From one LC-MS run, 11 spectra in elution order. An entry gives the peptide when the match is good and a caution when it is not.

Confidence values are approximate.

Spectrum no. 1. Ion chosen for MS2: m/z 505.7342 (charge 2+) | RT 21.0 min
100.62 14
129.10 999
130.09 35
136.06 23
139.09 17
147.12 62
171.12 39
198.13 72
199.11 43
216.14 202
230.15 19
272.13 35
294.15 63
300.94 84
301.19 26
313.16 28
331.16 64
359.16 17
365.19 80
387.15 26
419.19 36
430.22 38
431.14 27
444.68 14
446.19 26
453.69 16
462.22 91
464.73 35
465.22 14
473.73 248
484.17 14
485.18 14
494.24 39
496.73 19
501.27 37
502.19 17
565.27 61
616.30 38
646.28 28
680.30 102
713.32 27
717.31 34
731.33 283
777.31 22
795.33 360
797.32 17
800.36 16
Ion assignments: none
Ranked matches: unidentified

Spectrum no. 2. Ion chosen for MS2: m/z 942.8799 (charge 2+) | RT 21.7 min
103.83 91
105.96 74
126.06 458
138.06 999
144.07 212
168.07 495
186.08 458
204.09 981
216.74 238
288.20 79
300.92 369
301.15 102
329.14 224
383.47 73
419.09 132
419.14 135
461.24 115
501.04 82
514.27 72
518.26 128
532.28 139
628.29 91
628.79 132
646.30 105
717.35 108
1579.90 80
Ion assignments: none
Ranked matches: none found

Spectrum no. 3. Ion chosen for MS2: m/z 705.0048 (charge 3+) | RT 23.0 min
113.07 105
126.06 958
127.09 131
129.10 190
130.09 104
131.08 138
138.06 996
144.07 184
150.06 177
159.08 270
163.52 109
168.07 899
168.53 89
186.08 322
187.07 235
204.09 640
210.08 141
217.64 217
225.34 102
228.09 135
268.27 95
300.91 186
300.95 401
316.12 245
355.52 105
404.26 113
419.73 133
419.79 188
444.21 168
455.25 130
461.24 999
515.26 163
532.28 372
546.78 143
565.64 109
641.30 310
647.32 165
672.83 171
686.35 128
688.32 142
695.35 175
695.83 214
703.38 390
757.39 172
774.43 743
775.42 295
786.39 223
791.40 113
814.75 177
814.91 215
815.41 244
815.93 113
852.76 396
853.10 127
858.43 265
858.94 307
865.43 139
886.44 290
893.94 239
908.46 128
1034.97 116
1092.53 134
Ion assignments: none
Ranked matches: no peptide assigned

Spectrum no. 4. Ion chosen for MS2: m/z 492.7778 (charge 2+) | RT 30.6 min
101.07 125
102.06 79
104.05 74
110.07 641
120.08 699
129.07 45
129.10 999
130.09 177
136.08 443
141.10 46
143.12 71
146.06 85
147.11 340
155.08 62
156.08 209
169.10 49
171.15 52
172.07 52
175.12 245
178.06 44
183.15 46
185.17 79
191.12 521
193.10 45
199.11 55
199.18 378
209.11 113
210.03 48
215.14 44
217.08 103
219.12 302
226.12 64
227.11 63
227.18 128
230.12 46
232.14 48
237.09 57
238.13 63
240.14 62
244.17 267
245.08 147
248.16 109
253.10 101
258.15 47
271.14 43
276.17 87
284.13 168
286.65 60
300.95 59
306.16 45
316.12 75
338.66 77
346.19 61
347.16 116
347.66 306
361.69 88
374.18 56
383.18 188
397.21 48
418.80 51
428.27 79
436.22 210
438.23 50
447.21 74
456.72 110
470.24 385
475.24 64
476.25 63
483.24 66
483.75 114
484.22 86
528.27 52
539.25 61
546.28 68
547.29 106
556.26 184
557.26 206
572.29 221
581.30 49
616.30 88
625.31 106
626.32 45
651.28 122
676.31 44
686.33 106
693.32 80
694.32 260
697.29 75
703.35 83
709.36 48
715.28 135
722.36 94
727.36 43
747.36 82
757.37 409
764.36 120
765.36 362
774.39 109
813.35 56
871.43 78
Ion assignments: none
Ranked matches: no peptide assigned

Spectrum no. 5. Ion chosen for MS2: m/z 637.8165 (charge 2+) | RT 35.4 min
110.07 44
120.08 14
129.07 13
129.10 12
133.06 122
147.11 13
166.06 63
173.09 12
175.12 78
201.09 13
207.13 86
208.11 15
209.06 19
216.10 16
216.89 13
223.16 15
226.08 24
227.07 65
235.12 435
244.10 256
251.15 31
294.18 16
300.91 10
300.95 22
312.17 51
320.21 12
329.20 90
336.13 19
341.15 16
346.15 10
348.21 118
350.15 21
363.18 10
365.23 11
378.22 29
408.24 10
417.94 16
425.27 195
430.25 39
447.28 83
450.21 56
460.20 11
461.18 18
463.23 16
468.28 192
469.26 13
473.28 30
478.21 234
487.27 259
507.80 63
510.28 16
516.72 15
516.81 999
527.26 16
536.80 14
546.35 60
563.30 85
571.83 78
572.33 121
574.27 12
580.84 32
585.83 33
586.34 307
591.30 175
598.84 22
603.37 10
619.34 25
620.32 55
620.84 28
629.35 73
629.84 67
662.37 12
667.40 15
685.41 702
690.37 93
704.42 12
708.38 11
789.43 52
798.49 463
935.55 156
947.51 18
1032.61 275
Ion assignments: none
Ranked matches: no peptide assigned

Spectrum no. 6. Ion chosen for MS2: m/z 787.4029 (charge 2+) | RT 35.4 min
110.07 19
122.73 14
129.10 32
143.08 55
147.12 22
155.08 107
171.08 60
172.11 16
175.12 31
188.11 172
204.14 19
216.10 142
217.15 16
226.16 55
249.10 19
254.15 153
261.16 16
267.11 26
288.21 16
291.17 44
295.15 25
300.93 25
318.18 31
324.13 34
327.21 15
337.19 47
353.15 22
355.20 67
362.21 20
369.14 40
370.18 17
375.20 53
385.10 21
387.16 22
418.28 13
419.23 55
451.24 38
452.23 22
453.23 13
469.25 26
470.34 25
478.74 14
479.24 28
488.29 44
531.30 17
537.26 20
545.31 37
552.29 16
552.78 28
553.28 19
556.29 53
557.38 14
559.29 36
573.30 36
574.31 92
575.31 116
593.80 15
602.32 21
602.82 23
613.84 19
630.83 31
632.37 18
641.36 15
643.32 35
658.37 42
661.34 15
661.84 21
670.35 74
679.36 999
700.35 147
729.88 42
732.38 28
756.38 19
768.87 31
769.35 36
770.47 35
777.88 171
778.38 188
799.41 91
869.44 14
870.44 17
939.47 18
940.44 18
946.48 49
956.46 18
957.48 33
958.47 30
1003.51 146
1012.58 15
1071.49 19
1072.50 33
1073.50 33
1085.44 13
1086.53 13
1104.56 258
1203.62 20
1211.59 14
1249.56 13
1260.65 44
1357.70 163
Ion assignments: none
Ranked matches: unassigned

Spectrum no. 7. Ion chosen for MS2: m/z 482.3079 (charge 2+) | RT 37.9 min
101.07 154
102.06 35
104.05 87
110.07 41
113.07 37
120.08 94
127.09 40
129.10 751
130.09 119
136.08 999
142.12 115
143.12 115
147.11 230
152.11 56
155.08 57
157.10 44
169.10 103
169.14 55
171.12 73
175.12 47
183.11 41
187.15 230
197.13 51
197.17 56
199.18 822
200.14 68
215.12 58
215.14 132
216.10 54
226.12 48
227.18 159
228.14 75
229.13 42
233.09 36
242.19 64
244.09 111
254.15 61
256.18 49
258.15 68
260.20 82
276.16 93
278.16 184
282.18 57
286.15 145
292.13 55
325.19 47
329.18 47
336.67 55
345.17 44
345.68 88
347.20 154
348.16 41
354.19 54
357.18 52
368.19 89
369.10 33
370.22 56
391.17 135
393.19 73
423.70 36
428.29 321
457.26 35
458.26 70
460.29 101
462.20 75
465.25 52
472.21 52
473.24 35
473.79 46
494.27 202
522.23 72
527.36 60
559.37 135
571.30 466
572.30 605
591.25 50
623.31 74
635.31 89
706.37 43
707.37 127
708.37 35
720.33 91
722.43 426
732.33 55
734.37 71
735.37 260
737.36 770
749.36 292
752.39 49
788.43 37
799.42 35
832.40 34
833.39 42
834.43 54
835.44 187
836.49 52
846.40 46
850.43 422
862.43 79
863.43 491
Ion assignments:
- Y immonium, 136.08
- y1, 175.12
- b2, 242.19
- y4, 460.29
- parent-NH3²⁺, 473.79
- y5, 559.37
- y6, 722.43
Ranked matches:
* KLYVALTR: low
Further peaks fit a co-eluting peptide: LTNLEDMK [z=2] - y1 147.11, b2 215.14, y2 278.16, b3 329.18, y3 393.19, y4 522.23, y5 635.31, y6 749.36

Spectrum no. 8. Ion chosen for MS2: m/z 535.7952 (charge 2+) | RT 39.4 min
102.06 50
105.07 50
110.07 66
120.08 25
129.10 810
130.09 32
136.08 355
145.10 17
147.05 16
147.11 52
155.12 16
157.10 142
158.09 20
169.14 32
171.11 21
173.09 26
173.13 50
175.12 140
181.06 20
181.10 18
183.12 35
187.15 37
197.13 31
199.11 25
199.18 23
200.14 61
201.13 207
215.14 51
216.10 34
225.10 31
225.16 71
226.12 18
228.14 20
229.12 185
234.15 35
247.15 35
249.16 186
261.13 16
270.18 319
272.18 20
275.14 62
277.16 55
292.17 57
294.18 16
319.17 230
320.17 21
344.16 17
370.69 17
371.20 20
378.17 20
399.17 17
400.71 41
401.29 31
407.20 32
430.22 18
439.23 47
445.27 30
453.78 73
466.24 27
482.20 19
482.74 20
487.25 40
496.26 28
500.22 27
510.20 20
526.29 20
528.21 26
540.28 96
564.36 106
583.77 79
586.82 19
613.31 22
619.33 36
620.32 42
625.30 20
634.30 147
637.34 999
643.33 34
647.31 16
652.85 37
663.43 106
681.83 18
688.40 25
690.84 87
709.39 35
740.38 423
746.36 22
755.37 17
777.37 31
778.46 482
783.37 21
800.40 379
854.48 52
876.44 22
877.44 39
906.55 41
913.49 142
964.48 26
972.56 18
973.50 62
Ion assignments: none
Ranked matches: no peptide assigned

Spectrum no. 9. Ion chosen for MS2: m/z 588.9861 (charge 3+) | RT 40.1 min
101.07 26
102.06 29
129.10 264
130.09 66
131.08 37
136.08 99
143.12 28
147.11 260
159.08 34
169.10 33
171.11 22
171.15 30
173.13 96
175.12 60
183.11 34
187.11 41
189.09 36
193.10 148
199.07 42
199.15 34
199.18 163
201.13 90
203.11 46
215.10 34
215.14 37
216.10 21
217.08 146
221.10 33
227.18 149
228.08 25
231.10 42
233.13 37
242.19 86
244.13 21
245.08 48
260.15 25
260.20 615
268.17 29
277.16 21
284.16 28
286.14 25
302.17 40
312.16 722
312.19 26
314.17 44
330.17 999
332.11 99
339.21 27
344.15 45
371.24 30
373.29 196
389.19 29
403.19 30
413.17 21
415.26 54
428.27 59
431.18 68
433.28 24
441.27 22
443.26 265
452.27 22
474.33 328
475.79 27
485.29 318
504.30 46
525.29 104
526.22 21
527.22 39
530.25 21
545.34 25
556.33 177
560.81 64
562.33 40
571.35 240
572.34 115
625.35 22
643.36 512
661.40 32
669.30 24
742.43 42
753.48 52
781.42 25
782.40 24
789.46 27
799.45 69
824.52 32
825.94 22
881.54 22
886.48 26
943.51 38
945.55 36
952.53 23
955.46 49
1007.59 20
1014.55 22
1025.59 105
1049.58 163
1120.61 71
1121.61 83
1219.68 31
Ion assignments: none
Ranked matches: no peptide assigned

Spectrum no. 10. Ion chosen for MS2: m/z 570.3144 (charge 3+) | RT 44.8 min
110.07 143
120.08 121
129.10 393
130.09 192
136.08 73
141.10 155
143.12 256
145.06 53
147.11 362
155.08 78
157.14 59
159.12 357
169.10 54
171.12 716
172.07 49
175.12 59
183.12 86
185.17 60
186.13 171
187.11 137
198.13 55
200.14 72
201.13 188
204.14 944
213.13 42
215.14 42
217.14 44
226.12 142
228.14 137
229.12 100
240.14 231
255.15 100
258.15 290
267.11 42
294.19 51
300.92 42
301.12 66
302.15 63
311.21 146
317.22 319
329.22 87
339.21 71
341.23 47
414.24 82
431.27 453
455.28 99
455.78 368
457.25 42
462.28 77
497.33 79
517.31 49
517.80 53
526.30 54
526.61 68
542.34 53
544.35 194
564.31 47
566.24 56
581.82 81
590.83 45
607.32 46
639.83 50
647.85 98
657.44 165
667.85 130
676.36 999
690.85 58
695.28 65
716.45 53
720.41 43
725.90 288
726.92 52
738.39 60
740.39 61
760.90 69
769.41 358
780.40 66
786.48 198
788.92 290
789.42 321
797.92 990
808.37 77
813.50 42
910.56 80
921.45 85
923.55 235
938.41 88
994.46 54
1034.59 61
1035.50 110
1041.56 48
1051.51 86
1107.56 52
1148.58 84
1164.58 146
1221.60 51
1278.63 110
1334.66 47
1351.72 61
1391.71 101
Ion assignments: none
Ranked matches: no confident match

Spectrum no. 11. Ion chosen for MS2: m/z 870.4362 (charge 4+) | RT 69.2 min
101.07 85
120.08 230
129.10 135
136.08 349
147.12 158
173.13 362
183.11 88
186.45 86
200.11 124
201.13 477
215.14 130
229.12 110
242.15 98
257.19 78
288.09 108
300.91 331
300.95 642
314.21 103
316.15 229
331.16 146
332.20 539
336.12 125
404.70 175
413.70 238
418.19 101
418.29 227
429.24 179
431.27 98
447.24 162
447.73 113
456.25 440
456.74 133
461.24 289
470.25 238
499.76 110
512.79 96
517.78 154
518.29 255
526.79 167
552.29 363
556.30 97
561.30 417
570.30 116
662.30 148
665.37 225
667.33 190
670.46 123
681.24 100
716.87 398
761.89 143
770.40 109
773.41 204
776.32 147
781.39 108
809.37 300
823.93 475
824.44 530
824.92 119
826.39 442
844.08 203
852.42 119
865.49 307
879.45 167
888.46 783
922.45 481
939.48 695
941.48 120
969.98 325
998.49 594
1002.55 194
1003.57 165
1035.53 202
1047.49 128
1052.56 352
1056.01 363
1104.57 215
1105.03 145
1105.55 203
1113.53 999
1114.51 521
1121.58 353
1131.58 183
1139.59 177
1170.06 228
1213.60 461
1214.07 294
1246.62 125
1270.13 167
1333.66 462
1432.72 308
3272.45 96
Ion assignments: none
Ranked matches: none found

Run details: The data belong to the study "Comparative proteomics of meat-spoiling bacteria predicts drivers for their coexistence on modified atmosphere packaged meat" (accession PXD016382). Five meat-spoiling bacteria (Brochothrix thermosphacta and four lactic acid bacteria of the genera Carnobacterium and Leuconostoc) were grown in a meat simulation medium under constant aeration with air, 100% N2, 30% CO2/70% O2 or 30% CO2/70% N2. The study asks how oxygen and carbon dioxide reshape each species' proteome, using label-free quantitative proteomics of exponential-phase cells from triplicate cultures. Experimental condition: material: bacterial cells; medium: meat simulation medium; time: exponential growth phase. Protease used: trypsin. Peptides were fragmented with HCD and the spectra were recorded on Q Exactive HF-X.